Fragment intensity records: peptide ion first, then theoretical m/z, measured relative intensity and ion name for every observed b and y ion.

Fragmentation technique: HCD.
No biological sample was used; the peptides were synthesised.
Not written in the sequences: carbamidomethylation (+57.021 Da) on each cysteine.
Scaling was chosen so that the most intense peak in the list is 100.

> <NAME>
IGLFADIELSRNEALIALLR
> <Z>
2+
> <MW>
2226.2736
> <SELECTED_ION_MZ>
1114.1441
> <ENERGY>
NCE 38
|Peak m/z|RA %|label|
|:---|:---|:---|
|805.983|100|y14++|
|175.119|85|y1+|
|284.197|38|b3+|
|684.920|30|y12++|
|769.529|29|y7+|
|1012.615|20|y9+|
|472.324|18|y4+|
|617.329|18|b6+|
|171.113|17|b2+|
|585.408|12|y5+|
|288.203|10|y2+|
|698.492|10|y6+|
|898.572|10|y8+|
|765.402|9|b14++|
|972.540|5|b9+|
|1057.602|5|y19++|
|401.287|4|y3+|
|431.265|4|b4+|
|584.862|4|y10++|
|628.378|4|y11++|
|729.883|4|b13++|
|899.015|4|y16++|
|1215.673|4|b11+|
|863.497|3|y15++|
|1458.759|3|b13+|

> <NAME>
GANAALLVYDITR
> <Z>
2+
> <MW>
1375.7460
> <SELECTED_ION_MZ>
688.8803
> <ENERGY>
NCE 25
|Peak m/z|RA %|label|
|:---|:---|:---|
|879.493|100|y7+|
|766.409|87|y6+|
|992.578|73|y8+|
|667.341|67|y5+|
|1063.615|42|y9+|
|385.183|36|b5+|
|498.267|36|b6+|
|314.146|26|b4+|
|611.351|23|b7+|
|504.278|20|y4+|
|243.109|19|b3+|
|710.420|12|b8+|
|1134.652|10|y10+|
|276.167|8|y2+|
|389.251|7|y3+|
|175.119|4|y1+|
|129.066|3|b2+|
|873.483|3|b9+|

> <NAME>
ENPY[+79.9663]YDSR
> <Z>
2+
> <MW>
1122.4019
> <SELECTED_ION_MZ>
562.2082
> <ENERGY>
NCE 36
|Peak m/z|RA %|label|
|:---|:---|:---|
|440.665|100|y6++|
|262.151|89|y2+|
|880.324|45|y6+|
|783.271|26|y5+|
|540.241|20|y4+|
|175.119|9|y1+|
|377.178|8|y3+|
|244.093|5|b2+|

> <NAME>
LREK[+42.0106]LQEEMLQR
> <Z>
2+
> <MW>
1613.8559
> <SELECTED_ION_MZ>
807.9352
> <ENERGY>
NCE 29
|Peak m/z|RA %|label|
|:---|:---|:---|
|175.119|100|y1+|
|1068.568|65|b8+|
|1440.752|58|b11+|
|547.302|53|y4+|
|933.446|52|y7+|
|939.526|50|b7+|
|1345.678|42|y10+|
|676.345|41|y5+|
|399.235|39|b3+|
|1046.530|38|y8+|
|1216.635|34|y9+|
|1199.609|32|b9+|
|1312.693|19|b10+|
|534.788|14|b8++|
|270.192|13|b2+|
|569.341|13|b4+|
|416.262|11|y3+|

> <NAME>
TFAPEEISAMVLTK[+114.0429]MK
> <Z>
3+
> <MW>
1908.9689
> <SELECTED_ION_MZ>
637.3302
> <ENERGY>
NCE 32
|Peak m/z|RA %|label|
|:---|:---|:---|
|734.423|100|y5+|
|249.123|70|b2+|
|621.339|70|y4+|
|833.491|53|y6+|
|1122.601|53|y9+|
|964.532|31|y7+|
|795.915|26|y13++|
|520.291|23|y3+|
|831.434|23|y14++|
|1035.569|23|y8+|
|320.160|20|b3+|
|675.298|19|b6+|
|147.113|18|y1+|
|278.153|15|y2+|
|1235.685|13|y10+|
|946.452|12|b9+|
|1364.728|10|y11+|
|788.383|6|b7+|
|1077.492|6|b10+|
|875.415|5|b8+|

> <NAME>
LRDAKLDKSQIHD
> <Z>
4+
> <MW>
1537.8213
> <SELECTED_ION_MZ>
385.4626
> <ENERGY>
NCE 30
|Peak m/z|RA %|label|
|:---|:---|:---|
|385.219|100|b3+|
|478.246|36|y8++|
|385.544|27|y10+++|
|271.104|23|y2+|
|421.704|18|y7++|
|599.278|16|y5+|
|134.045|13|y1+|
|364.190|13|y6++|
|456.257|13|b4+|
|584.352|10|b5+|
|384.188|9|y3+|
|406.735|7|b7++|
|542.293|7|y9++|
|270.192|6|b2+|
|727.373|6|y6+|
|361.865|5|y9+++|
|842.400|5|y7+|
|349.221|4|b6++|
|470.782|4|b8++|
|578.328|3|b10++|
|292.679|2|b5++|
|319.166|2|y8+++|
|475.920|2|y12+++|
|512.246|2|y4+|
|697.436|2|b6+|
|812.462|2|b7+|
|193.113|1|b3++|
|314.191|1|b8+++|
|343.201|1|b9+++|

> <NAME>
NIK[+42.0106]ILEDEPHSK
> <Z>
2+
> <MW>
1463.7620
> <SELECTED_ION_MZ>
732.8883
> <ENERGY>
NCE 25
|Peak m/z|RA %|label|
|:---|:---|:---|
|398.240|100|b3+|
|619.325|96|y10++|
|954.453|95|y8+|
|1067.537|91|y9+|
|1237.642|71|y10+|
|841.369|48|y7+|
|511.324|39|b4+|
|468.257|34|y4+|
|597.299|22|y5+|
|712.326|20|y6+|
|228.134|17|b2+|
|624.408|17|b5+|
|997.520|10|b8+|
|675.867|9|y11++|
|234.145|8|y2+|
|753.451|5|b6+|